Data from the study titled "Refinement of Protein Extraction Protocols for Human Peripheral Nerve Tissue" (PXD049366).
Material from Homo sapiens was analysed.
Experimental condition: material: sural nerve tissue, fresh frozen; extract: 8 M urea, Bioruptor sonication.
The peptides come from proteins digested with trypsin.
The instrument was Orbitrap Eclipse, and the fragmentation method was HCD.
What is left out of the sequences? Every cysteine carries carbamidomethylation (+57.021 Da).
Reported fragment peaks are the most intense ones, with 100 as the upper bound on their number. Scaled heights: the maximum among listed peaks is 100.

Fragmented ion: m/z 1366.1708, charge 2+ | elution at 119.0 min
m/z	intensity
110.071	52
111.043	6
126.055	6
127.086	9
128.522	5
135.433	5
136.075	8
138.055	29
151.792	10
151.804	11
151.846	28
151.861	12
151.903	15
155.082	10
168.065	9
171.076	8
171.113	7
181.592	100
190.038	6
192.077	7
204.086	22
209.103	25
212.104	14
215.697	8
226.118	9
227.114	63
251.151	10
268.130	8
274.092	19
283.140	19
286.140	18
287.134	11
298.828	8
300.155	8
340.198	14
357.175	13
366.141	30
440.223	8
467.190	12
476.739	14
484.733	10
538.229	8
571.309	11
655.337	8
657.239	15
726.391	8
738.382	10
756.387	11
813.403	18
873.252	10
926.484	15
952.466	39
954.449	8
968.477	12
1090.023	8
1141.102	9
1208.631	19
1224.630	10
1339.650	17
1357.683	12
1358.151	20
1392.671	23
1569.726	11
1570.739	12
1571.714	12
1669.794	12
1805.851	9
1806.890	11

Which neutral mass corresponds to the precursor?
2730.327 Da = 2 × (m/z − 1.00728).

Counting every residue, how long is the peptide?
Residues: 27.

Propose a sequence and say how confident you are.
VADALTNAVAHVDDMPNALSALSDLHA - 0.99

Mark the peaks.
ion	m/z
immonium H	110.07
b2	171.11
y2-H2O	209.10
y2	227.11
b3-H2O	268.13
internal-PNA	283.14
b3	286.14
internal-TNA	287.13
internal-DAL	300.16
y3	340.20
b4	357.18
internal-HVDD	467.19
b6	571.31
y6	655.34
b8-H2O	738.38
b8	756.39
y8	813.40
b10	926.48
y12	1208.63
y13	1339.65
b14	1392.67
y15	1569.73
y15 M+1	1570.74
b18	1805.85

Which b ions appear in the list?
b2, b3, b4, b6, b8, b10, b14 and b18.

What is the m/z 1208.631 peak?
m/z 1208.631 = y12; the last 12 residues (PNALSALSDLHA), charge 1+.